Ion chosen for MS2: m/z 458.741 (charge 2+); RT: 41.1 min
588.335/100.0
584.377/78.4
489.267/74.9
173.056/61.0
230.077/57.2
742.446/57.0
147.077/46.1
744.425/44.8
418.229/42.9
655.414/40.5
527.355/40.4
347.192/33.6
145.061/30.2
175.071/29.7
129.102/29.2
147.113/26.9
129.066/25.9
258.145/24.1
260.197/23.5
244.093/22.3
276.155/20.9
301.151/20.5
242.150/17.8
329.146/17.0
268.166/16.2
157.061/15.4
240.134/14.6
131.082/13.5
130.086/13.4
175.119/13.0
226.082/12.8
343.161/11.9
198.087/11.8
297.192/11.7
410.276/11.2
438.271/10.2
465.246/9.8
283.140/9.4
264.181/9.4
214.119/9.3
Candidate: (carb)-EGVVAAAEK - 0.99
Formula: C38H65N11O15
Calculated monoisotopic mass: 915.4662 Da
Matched intensity: 55%
Measured neutral mass: 915.467 Da
Order taken from the database: none
Assignments:
m/z 129.102: y1-18
m/z 130.086: y1-17
m/z 145.061: a1
m/z 147.113: y1
m/z 173.056: b1
m/z 214.119: AAA internal
m/z 230.077: b2
m/z 242.150: VAA internal
m/z 258.145: y2-18
m/z 276.155: y2
m/z 301.151: a3
m/z 329.146: b3
m/z 343.161: AAAE internal
m/z 347.192: y3
m/z 418.229: y4
m/z 489.267: y5
m/z 588.335: y6
m/z 744.425: y8

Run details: The sample is from Homo sapiens. The sample: clinical group: histologically normal; time: fetal; material: placenta; extract: basic reversed-phase peptide fractionation; method: basic reversed-phase fractionation, LTQ Orbitrap Elite; fraction: 17. The proteins underwent trypsin digestion. Fragmentation used: HCD.